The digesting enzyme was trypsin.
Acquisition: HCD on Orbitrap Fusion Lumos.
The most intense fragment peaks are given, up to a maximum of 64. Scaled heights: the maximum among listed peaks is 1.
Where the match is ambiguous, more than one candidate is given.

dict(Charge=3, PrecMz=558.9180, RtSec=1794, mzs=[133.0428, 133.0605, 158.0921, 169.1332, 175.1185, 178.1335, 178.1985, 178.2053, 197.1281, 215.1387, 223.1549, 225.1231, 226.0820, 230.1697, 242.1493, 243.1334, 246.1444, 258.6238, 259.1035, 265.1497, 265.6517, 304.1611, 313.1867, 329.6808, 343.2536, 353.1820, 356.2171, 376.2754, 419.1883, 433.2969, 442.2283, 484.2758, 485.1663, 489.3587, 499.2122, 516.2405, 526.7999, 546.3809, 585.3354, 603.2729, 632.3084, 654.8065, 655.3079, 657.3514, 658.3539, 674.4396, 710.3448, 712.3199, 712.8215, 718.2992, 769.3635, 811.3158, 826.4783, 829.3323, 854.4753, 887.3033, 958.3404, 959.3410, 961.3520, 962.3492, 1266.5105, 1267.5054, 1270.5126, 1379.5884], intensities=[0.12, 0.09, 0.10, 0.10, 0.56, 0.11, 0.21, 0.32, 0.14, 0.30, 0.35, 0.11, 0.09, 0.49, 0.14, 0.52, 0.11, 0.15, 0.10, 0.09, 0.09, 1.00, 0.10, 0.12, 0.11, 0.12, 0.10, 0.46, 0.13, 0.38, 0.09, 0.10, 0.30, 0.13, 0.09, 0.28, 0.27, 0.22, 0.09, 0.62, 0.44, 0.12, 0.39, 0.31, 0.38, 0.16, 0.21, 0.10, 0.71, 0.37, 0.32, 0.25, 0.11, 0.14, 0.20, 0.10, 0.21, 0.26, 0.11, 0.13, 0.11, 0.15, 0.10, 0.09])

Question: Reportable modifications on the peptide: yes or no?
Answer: Yes, this peptide carries carbamidomethylation on C6.

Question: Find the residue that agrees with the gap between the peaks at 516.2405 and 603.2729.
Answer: The gap amounts to 87.0324; the matching residue is serine (S) at residue mass 87.0320.

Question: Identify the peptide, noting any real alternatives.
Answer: IELQAC[Carbamidomethyl]NQDSPDER - 99%

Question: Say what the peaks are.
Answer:
y1 175.1185
y2 304.1611
y3 419.1883
y4 516.2405
y4++ 258.6238
y5 603.2729
y6 718.2992
b2 243.1334
b3 356.2171
b4 484.2758
y1-NH3 158.0921
y4-NH3 499.2122
y7-NH3 829.3323
b2-H2O 225.1231
a2 215.1387
internal LQA 313.1867
internal ELQA 442.2283
imm(C(cam)) 133.0428

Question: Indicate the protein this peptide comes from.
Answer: Insulin receptor (Insr, P15208), residues 810 to 823.